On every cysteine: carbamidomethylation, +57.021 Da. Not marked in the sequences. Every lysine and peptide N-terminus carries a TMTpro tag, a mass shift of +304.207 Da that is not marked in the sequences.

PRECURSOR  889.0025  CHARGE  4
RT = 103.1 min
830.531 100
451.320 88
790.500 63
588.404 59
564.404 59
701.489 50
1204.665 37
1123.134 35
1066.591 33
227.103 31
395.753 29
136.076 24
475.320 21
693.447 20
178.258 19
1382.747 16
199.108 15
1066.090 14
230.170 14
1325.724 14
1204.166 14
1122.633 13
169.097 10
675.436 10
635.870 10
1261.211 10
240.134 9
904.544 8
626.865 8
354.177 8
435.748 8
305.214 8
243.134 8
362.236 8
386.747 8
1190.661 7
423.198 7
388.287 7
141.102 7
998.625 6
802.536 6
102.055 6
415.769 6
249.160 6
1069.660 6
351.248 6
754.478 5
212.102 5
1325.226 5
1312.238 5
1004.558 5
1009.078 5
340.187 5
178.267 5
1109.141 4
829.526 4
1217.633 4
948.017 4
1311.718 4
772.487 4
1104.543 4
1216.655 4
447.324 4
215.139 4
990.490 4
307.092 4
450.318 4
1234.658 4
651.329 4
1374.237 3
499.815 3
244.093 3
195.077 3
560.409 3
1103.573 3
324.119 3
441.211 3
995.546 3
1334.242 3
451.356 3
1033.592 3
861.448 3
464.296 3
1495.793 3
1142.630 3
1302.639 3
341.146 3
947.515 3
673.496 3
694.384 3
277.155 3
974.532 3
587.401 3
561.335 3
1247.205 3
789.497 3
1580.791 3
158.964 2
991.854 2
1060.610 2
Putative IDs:
* GLLIEPAANSYLLAERDLYLENPEIK, probability 0.99
Mods: only the fixed ones | Elemental formula: C150[13C]14H264N34[15N]4O48 | Calculated monoisotopic mass: 3551.9736 Da | Error: +2.0 ppm | Intensity explained: 75% | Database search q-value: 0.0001 | Source protein: Protein-glutamine gamma-glutamyltransferase 2 (Tgm2, P21981) | Position in protein: 564-589 | Protein's organism: Mus musculus
What each peak is: 451.320 is y1; 564.404 is y2; 693.447 is y3; 790.500 is y4; 395.753 is y4++; 904.544 is y5; 1033.592 is y6; 947.515 is y13++; 1060.610 is y15++; 362.236 is b1; 475.320 is b2; 588.404 is b3; 701.489 is b4; 830.531 is b5; 998.625 is b7; 1069.660 is b8; 1066.090 is b17++; 1122.633 is b18++; 1204.166 is b19++; 1325.226 is b21++; 675.436 is y3-H2O; 772.487 is y4-H2O; 386.747 is y4-H2O++; 995.546 is y14-NH3++; 447.324 is a2; 560.409 is a3; 673.496 is a4; 802.536 is a5; 141.102 is internal PA-CO; 169.097 is internal PA; 199.108 is internal EP-CO; 212.102 is internal NP; 215.139 is internal IE-CO; 227.103 is internal EP; 240.134 is internal PAA; 243.134 is internal IE; 244.093 is internal EN; 249.160 is internal YL-CO; 277.155 is internal YL; 340.187 is internal IEP; 341.146 is internal ENP; 354.177 is internal PAAN; 441.211 is internal PAANS; 102.055 is Imm-E; 136.076 is Imm-Y; 305.214 is whole tag; 948.017 is y13++ M+1; 1066.591 is b17++ M+1; 1204.665 is b19++ M+1; 1325.724 is b21++ M+1

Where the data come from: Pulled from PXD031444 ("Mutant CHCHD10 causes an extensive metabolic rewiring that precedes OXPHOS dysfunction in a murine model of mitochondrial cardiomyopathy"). The sample comes from Mus musculus. Sample details: material: heart. The digest was prepared with trypsin. The peptide ions were fragmented by HCD; the mass spectrometer was Orbitrap Fusion Lumos.